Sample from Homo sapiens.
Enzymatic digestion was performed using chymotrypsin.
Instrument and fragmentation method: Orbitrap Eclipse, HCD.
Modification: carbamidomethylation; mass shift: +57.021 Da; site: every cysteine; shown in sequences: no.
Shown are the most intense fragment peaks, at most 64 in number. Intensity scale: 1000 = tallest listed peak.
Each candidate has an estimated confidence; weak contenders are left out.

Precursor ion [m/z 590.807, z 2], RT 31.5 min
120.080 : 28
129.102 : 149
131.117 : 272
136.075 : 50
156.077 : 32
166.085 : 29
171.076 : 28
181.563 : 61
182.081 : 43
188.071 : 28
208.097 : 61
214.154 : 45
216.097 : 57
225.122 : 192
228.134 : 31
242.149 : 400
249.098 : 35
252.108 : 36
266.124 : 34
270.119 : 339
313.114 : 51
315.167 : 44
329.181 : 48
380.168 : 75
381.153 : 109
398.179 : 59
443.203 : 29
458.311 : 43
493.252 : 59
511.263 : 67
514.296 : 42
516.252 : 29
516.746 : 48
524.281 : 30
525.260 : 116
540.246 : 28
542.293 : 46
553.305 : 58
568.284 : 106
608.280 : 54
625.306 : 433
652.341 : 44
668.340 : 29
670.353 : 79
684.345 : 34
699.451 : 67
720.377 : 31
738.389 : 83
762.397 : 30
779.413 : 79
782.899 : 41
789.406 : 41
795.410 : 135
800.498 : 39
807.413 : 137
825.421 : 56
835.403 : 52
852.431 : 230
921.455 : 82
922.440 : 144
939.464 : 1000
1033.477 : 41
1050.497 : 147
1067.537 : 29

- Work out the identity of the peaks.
  a2 (214.15); internal-QS (216.10); b2-NH3 (225.12); internal-GGL (228.13); b2 (242.15); y2-H2O (252.11); internal-QH (266.12); y2 (270.12); internal-SGGL (315.17); b3 (329.18); y3-H2O (380.17); y3-NH3 (381.15); y3 (398.18); y4-H2O (493.25); y4 (511.26); y11-H2O²⁺ (525.26); y5 (568.28); y6-NH3 (608.28); y6 (625.31); b8-H2O (652.34); b8 (670.35); y7 (738.39); y8 (795.41); y9-NH3 (835.40); y9 (852.43); y10-H2O (921.46); y10-NH3 (922.44); y10 (939.46); y11-NH3 (1050.50)

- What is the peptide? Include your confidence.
  IQSGGLGGLQHN
Assignment confidence: 99%

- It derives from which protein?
  Solute carrier family 12 member 5 (SLC12A5, Q9H2X9), residues 781 to 792.

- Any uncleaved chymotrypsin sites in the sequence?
  Yes: after L6 and L9 (2 in all).

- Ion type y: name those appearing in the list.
  y2, y3, y4, y5, y6, y7, y8, y9 and y10.